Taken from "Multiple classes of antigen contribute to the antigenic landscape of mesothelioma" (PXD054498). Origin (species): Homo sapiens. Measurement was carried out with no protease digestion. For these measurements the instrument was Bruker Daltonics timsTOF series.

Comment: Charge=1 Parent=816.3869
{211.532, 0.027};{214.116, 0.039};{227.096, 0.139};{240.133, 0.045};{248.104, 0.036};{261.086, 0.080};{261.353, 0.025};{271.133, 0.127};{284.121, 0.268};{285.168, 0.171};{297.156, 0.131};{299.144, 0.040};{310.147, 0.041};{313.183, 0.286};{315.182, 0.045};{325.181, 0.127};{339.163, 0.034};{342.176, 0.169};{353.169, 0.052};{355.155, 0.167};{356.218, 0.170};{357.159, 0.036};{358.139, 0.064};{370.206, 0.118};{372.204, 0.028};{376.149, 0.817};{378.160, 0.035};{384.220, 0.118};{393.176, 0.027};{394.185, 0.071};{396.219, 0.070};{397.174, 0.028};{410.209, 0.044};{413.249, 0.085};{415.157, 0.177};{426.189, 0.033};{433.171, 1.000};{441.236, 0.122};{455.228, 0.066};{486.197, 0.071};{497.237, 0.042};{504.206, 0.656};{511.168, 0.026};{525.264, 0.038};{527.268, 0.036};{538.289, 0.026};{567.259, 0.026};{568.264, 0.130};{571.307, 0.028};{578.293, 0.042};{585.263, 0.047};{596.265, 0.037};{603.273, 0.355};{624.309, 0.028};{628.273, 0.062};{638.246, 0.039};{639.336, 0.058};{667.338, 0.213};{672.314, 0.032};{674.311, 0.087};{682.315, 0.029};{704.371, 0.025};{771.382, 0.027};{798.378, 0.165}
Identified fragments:
y3: 376.149
y4: 433.171
y5: 504.206
y6: 603.273
y7: 674.311
b3: 214.116
b4: 313.183
b5: 384.220
b6: 441.236
b7: 538.289
b8: 667.338
y2-H2O: 261.086
y3-H2O: 358.139
y4-H2O: 415.157
y5-H2O: 486.197
y6-H2O: 585.263
a6: 413.249
a8: 639.336
precursor-H2O: 798.378
PE internal: 227.096
GPE internal: 284.121
VAGP internal: 325.181
AGPE internal: 355.155
First choice: AAAVAGPEM
Assignment confidence: very high
Mods: none
Theoretical neutral mass: 815.3847 Da
Precursor error: -6.3 ppm
Share of listed intensity explained: 69%
Bond coverage: 7 of 8
Precursor neutral mass: 815.380 Da